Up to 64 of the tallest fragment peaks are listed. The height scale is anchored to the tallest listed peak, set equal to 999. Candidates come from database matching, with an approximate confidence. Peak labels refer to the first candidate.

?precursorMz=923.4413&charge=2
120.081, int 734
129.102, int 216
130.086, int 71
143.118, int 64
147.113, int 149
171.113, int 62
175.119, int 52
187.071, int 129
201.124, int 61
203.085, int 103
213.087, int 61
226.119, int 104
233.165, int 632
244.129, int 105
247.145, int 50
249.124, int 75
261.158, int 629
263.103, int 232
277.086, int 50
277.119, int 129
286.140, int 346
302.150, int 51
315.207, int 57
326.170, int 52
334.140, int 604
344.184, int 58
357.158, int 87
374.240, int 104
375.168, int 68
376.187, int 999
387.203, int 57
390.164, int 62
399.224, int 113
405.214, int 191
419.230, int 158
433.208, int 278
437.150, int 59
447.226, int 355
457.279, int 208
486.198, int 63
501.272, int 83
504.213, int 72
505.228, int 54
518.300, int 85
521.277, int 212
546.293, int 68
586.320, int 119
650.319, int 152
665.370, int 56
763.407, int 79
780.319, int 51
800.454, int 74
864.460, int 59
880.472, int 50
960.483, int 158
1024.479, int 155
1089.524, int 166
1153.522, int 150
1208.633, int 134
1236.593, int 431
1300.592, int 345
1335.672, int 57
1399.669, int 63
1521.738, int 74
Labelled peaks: 147.11 = y1 +K; 374.24 = y3 +IN; 521.28 = y4 +M[Oxidation]; 650.32 = y5 +E; 763.41 = y6 +L; 864.46 = y7 +T; 1024.48 = y8 +C[Carbamidomethyl]; 1153.52 = y9 +E; 1300.59 = y10 +F; 1399.67 = y11 +V; 261.16 = b2 +IF; 376.19 = b3 +D; 447.23 = b4 +A; 546.29 = b5 +V; 129.10 = y1-H2O; 130.09 = y1-NH3; 244.13 = y2-NH3; 457.28 = y4-CH4SO; 586.32 = y5-CH4SO; 800.45 = y7-CH4SO; 960.48 = y8-CH4SO; 1089.52 = y9-CH4SO; 1236.59 = y10-CH4SO; 1521.74 = b13-CH4SO; 233.17 = a2; 419.23 = a4; 518.30 = a5; 143.12 = AV-CO internal; 171.11 = AV internal; 187.07 = DA internal; 247.15 = VF internal; 249.12 = FE-CO internal; 263.10 = FD internal; 277.09 = EM[Oxidation] internal; 277.12 = FE internal; 286.14 = DAV internal; 326.17 = TLE-H2O internal; 334.14 = FDA internal; 344.18 = TLE internal; 357.16 = C[Carbamidomethyl]TL-H2O internal; 375.17 = C[Carbamidomethyl]TL internal; 433.21 = FDAV internal; 437.15 = FEC[Carbamidomethyl] internal; 504.21 = EC[Carbamidomethyl]TL internal; 120.08 = imm F
Peptide: IFDAVFEC[Carbamidomethyl]TLEM[Oxidation]INK (confidence 99%)
Calculated mass: 1844.8689 Da; Mass error: -0.4 ppm; Explained intensity: 86%; Cleavages seen: 12 of 14; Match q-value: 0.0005; Residues the ladder does not order: I1-F2, I13-N14

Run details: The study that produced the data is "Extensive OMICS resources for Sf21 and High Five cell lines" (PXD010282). The study covers Spodoptera frugiperda and Trichoplusia ni. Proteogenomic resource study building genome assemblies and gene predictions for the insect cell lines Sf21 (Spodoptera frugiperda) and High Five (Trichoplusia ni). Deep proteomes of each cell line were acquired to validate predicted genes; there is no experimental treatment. Digested with trypsin. Multiply charged fragments may be listed at their singly charged m/z, since the data were charge-deconvoluted.